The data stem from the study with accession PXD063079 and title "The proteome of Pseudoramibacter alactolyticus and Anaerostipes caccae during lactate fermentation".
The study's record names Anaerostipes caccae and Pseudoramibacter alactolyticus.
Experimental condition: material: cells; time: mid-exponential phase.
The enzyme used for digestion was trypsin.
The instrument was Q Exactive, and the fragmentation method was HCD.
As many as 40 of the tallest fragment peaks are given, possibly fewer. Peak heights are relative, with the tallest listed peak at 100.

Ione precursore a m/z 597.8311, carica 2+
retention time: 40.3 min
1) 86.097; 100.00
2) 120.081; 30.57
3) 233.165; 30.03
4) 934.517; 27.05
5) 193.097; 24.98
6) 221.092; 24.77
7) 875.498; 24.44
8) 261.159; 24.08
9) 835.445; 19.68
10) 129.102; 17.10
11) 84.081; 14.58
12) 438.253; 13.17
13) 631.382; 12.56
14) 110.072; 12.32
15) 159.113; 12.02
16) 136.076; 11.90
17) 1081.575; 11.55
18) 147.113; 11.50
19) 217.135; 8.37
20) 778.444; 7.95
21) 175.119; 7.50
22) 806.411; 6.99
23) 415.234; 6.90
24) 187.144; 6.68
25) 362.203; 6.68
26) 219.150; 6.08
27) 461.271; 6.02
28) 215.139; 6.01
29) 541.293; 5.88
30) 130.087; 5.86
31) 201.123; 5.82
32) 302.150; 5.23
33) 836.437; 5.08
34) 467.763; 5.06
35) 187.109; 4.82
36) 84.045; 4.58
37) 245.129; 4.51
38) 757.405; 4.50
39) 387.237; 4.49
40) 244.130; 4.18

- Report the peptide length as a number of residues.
  Length: 11 residues.

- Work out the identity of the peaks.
  y1 +K 147.11, y2 +N 261.16, y3 +T 362.20, y4 +V 461.27, y6 +GL 631.38, y7 +F 778.44, y8 +P 875.50, y8++ 438.25, b2 +GY 221.09, y1-H2O 129.10, y1-NH3 130.09, y2-NH3 244.13, b3-H2O 302.15, a2 193.10, VT internal 201.12, PF-CO internal 217.14, PF internal 245.13, PFGL internal 415.23, immonium K-NH3 84.08, immonium L/I 86.10, immonium F 120.08, immonium Y 136.08

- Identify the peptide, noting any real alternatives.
  GYVPFGLVTNK, probability 99%

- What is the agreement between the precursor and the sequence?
  The computed m/z is 597.8295; the error is therefore +2.7 ppm.

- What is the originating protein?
  Oxidoreductase DRL-like catalytic domain-containing protein (ANACAC_03030, B0MHR8, Anaerostipes caccae), residues 387 to 397.

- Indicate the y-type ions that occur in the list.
  y1, y2, y3, y4, y6, y7 and y8.

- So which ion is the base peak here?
  mz=86.097; ion=immonium L/I; description=the immonium ion of leucine or isoleucine